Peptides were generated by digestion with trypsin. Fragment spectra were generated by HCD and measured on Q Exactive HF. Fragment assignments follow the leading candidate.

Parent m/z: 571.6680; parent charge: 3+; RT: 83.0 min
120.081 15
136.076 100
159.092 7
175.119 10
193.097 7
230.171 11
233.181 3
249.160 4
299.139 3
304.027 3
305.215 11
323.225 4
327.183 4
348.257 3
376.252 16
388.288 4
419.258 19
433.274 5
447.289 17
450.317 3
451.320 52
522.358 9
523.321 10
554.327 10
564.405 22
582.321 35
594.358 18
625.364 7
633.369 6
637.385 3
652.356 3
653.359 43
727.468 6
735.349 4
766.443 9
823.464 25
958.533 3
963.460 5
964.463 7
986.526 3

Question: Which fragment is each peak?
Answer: Imm-Y 136.076; y1 451.320; b3 653.359; b2 582.321; b5 823.464; y2 564.405; b1 419.258; whole tag 305.215; a2 554.327; b4 766.443; a3 625.364; y3 727.468; a6 958.533; b6 986.526

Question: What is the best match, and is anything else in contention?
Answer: [TMTpro]-NYAIGYYLK[TMTpro] [0.99]

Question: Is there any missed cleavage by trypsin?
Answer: Missed cleavages: none.